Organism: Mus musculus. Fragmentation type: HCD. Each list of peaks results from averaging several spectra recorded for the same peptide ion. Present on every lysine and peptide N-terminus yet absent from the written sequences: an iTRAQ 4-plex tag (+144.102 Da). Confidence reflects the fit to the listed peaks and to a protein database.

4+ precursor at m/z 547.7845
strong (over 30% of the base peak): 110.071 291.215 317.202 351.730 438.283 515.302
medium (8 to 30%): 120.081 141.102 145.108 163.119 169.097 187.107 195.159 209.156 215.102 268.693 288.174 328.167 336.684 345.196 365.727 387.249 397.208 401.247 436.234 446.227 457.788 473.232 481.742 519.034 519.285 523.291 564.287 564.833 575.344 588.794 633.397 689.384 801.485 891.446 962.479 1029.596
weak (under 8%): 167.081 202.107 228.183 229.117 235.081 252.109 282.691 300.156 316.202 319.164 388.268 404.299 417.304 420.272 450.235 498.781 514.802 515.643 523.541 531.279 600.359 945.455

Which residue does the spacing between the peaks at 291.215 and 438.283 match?
The step is 147.068; phenylalanine (F) has residue mass 147.068 and matches it.

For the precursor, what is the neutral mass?
2187.109 Da. Working: subtract the proton mass 1.00728 from the m/z, then multiply by 4.

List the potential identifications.
KFS[Phospho]PALDVASDNHFK [0.99]

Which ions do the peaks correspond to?
y_1 291.215
y_2 438.283
y_3 575.344
y_3(2+) 288.174
y_4 689.384
y_4(2+) 345.196
y_6 891.446
y_6(2+) 446.227
y_7 962.479
y_7(2+) 481.742
y_8(2+) 531.279
y_9(2+) 588.794
b_1 417.304
b_1(2+) 209.156
b_2(2+) 282.691
b_5(2+) 450.235
b_7(2+) 564.287
y_2-18 420.272
y_4-17(2+) 336.684
y_7-17 945.455
y_7-17(2+) 473.232
b_3-98 633.397
b_3-98(2+) 317.202
b_4-98(2+) 365.727
b_5-98 801.485
b_5-98(2+) 401.247
b_6-98(2+) 457.788
b_7-98 1029.596
b_7-98(2+) 515.302
b_8-98(2+) 564.833
b_9-98(2+) 600.359
precursor-98(4+) 523.291
int PA-28 141.102
int PA 169.097
int DV-28 187.107
int DV 215.102
int LD 229.117
int NH 252.109
int ALD 300.156
int PALD 397.208
imm. H 110.071
imm. F 120.081
tag ion 145.108
precursor-98(4+) 13C 523.541

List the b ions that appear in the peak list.
b1, b2, b5 and b7.